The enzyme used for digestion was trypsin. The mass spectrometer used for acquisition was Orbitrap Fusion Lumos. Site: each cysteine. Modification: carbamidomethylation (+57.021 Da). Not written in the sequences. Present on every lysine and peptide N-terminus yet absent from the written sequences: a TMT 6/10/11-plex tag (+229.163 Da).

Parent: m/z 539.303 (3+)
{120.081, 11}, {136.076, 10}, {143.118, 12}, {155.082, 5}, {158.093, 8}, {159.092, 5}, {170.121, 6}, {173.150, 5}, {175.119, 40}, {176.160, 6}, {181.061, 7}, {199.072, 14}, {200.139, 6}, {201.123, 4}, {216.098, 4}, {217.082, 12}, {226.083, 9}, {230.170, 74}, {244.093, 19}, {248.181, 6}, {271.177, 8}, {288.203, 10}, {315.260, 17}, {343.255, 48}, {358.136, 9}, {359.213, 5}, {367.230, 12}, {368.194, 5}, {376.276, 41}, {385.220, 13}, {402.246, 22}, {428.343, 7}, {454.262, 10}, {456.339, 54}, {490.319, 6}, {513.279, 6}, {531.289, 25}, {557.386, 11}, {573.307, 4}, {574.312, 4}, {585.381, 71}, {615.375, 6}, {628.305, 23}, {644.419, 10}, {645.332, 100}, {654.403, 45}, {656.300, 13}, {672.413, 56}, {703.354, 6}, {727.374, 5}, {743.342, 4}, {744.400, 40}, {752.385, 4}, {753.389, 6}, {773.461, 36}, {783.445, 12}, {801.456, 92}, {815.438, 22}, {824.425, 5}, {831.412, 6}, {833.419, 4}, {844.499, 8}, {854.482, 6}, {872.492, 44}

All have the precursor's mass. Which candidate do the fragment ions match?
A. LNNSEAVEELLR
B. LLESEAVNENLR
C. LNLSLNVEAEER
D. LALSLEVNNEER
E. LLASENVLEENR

Answer: B
Compare the matched b and y ions: 3 for A, 13 for B, 2 for C, 2 for D and 3 for E.

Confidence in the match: 99%
Peak identities:
y1-17 158.093
y1 175.119
int(ES-18) 199.072
int(NE-28) 216.098
int(ES) 217.082
int(NE-18) 226.083
cleaved tag 230.170
int(NE) 244.093
y2-17 271.177
y2 288.203
a1 315.260
b1 343.255
int(NEN) 358.136
y3-17 385.220
y3 402.246
a2 428.343
b2 456.339
y4-18 513.279
y4 531.289
a3 557.386
b3 585.381
y5-17 628.305
a4 644.419
y5 645.332
b4-18 654.403
b4 672.413
y6-17 727.374
y6 744.400
a5 773.461
b5-18 783.445
b5 801.456
y7 815.438
a6 844.499
b6-18 854.482
b6 872.492